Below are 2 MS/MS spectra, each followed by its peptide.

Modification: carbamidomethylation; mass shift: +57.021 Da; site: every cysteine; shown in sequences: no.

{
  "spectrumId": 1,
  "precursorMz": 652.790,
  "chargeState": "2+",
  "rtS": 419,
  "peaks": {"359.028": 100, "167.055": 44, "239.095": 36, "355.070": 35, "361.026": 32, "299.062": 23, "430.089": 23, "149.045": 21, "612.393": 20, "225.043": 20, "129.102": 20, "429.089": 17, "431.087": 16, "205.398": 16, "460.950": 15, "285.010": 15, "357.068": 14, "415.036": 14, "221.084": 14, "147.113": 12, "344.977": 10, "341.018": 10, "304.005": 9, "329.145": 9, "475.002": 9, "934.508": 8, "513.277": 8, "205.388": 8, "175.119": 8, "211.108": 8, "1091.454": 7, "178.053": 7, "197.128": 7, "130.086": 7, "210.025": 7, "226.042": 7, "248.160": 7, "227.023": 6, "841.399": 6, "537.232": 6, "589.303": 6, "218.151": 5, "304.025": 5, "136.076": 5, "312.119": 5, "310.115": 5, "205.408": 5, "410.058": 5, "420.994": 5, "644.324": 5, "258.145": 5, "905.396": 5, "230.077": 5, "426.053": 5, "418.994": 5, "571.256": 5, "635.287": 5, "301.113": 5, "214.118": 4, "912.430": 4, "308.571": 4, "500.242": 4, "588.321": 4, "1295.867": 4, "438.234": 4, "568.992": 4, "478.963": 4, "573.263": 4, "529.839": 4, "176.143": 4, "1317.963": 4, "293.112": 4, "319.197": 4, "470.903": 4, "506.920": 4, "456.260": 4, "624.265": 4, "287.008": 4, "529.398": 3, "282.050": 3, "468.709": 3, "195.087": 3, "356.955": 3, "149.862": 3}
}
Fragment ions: y1-H2O (129.102) | y1-NH3 (130.086) | y1 (147.113) | b2 (214.118) | y2 (218.151) | b3-NH3 (312.119) | y3 (319.197) | b3 (329.145) | y4 (456.260) | y5 (513.277) | y10-H2O 2+ (537.232) | y6 (644.324) | y8-CH4SO (841.399) | y8 (905.396) | y9-CH4SO (912.430) | y10 (1091.454)
Proposed peptides: {"VNDAM(+15.99)NMGHTAK": "85%"}
Mods: oxidation on M5; Calculated monoisotopic mass: 1303.5649 Da; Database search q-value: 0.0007; Stretches of unproven order: V1-N2, M5-N6

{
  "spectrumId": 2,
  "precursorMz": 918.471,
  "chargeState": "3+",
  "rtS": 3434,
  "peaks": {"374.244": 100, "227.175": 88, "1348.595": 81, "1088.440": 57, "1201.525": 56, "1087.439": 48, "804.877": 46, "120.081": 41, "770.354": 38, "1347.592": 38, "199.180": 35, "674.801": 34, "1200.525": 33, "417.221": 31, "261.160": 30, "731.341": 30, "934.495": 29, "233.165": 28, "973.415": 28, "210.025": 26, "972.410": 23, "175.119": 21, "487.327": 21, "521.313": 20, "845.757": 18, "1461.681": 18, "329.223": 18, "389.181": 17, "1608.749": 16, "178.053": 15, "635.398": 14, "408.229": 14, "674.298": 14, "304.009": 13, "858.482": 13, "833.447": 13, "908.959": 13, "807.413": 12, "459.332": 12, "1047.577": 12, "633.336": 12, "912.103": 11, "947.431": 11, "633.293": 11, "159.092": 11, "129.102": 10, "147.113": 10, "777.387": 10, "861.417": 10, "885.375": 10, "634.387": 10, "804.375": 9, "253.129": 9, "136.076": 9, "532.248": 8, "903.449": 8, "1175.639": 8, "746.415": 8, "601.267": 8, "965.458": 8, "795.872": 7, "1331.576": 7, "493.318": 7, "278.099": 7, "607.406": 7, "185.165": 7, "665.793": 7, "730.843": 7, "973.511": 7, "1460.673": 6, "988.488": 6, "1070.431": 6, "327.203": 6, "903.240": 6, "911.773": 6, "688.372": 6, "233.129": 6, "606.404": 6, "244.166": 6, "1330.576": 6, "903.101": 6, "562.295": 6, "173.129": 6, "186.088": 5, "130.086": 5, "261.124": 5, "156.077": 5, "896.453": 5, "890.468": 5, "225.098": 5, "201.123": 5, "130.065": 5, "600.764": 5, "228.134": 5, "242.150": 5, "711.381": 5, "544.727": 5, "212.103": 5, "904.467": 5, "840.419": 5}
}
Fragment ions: F immonium (120.081) | y1 (175.119) | int(ILF) (374.244) | int(FIF) (408.229) | y3 (417.221) | int(ILFI) (487.327) | int(LFIF) (521.313) | y4 (532.248) | y10 2+ (600.764) | y5 (633.293) | y11-NH3 2+ (665.793) | y11 2+ (674.298) | y12 2+ (730.843) | y6 (770.354) | y13 2+ (804.375) | y7 (885.375) | b9-NH3 (903.449) | y8 (972.410) | y9 (1087.439) | y9 isotope (1088.440) | y10 (1200.525) | y11-NH3 (1330.576) | y11-NH3 isotope (1331.576) | y11 (1347.592) | y12 (1460.673)
Proposed peptides: {"TAAESFKGKILFIFIDSDHTDNQR": "99%"}
Mods: none; Calculated monoisotopic mass: 2752.3820 Da; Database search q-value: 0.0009; Stretches of unproven order: T1-L11, N22-Q23

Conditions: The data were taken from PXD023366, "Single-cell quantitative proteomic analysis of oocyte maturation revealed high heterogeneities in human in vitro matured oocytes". This one is from Homo sapiens. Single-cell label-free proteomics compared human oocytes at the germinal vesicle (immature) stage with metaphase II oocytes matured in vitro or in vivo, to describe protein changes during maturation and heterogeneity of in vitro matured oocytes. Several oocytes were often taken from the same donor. The sample: material: oocyte (single cell); time: germinal vesicle stage; treatment: none (immature). Proteolytic enzyme: trypsin. Instrument: Q Exactive HF, HCD.